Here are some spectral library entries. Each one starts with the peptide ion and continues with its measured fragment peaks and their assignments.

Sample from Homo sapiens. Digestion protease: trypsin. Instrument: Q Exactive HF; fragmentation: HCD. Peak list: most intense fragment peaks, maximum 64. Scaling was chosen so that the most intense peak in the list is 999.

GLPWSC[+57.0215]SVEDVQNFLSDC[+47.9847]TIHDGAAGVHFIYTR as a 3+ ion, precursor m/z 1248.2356
256.14 183 internal PW-CO
268.16 29 b3
276.17 100 y2
284.14 180 internal PW
343.16 89 internal DVQ
371.17 88 internal PWS
435.22 27
439.23 229 y3
506.23 32
546.29 30
552.32 134 y4
596.31 70 y11++
618.23 28
699.39 194 y5
713.85 29 y13-NH3++
722.36 214 y13++
736.36 31
772.37 64
778.90 128 y14++
829.43 94 y15++
829.92 109 y15++ iso1
836.44 256 y6
846.35 35
869.44 999
904.93 151 y16++
927.47 27
935.52 31 y7
961.36 133
992.53 232 y8
1005.95 121 y18++
1034.18 69
1035.50 31
1060.44 56
1061.43 62
1062.46 27
1062.99 57
1063.57 199 y9
1136.02 36 y20++
1136.52 75 y20++ iso1
1188.53 65
1191.63 362 y11
1191.89 52
1192.20 84
1193.59 92
1194.06 33
1219.58 33
1306.65 247 y12
1307.13 45
1309.66 30
1374.21 37
1428.65 76 y25++
1443.72 189 y13
1470.70 95
1522.20 66
1556.79 85 y14
1645.74 98
1646.22 64
1658.86 35
1743.83 78
1805.81 32
1808.84 135 y16
2010.90 71 y18
2011.91 100 y18 iso1
2031.96 37
Reliability: highly likely